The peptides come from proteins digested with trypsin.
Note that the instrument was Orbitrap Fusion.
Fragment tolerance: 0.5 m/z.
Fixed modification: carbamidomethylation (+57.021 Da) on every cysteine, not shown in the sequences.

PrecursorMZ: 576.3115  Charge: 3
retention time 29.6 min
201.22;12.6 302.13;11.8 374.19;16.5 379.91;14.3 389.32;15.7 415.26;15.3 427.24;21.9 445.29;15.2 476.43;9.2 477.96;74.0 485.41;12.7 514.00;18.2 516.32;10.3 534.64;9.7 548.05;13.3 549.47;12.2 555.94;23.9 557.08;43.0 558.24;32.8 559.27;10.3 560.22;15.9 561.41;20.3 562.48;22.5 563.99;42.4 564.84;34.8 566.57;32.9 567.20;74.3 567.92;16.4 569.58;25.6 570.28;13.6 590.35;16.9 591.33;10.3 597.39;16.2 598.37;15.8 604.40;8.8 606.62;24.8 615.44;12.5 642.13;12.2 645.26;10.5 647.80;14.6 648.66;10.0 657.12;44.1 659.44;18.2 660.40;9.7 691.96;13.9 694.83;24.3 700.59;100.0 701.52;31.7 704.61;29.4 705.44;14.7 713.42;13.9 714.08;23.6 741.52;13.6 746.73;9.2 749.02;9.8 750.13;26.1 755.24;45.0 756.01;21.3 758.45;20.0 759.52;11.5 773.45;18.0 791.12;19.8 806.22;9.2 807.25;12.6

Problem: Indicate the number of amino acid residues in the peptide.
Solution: It contains 17 residues.

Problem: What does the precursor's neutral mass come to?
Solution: The calculation (m/z − 1.00728) × 3 returns 1725.913 Da.

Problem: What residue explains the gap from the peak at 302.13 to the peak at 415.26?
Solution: Gap of 113.13 observed, consistent with residue mass 113.08 for leucine or isoleucine (L/I).

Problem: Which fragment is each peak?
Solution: 302.13 [b3]; 415.26 [b4]; 477.96 [y9^2+]; 485.41 [b10^2+]; 516.32 [b5]; 557.08 [y11^2+]; 606.62 [y12^2+]; 615.44 [b6]; 657.12 [y13^2+]; 659.44 [y6]; 660.40 [y6 iso1]; 691.96 [b14^2+]; 713.42 [y14^2+]; 758.45 [y7]; 759.52 [y7 iso1]; 773.45 [b8]; 791.12 [b16^2+]

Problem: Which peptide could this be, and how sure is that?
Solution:
1) DGELTVGTPVVENAVVK (99%)

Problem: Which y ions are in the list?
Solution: y6, y7, y9, y11, y12, y13 and y14.

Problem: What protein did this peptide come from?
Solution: Large ribosomal subunit protein bL21 (rplU, A0AAC9QWN6), residues 45 to 61.

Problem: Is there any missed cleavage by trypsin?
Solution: No missed cleavages.

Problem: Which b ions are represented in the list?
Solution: b3, b4, b5, b6, b8, b10, b14 and b16.